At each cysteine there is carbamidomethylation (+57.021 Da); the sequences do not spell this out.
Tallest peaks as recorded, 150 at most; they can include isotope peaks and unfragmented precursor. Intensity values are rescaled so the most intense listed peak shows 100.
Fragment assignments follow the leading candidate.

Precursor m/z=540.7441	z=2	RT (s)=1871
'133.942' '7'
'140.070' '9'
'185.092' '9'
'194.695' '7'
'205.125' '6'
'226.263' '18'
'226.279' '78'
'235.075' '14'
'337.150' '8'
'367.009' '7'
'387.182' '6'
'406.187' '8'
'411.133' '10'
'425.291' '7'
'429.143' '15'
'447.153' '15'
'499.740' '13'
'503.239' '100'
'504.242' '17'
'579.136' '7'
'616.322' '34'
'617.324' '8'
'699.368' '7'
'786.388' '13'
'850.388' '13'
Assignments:
ion	m/z
y3	406.19
y4	503.24
y5	616.32
y7	850.39
y7-64	786.39
b4-18	447.15
int(SM[Oxidation])	235.08
y4 iso1	504.24
y5 iso1	617.32
Ranking:
  ETSM[Oxidation]LPCAR (confidence 0.99)
Formula: C42H73N13O16S2; Calculated monoisotopic mass: 1079.4740 Da; Mass error: -0.3 ppm; Matched intensity: 51%; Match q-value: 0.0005; Protein: Methionine aminopeptidase (CHLRE_06g279750v5, A8J1Z0); Position in protein: 6-14; Protein's organism: Chlamydomonas reinhardtii; Neutral mass: 1079.474 Da; Order not fixed by the main ion series: E1-T2, S3-M4, C7-R9

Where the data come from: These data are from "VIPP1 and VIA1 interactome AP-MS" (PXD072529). Organisms in this study: Synechocystis sp. PCC 6803 and Chlamydomonas reinhardtii. Conditions of this sample: extract: co-immunoprecipitation eluate, in-gel trypsin digest. Protease: trypsin. Note that fragmentation was by HCD.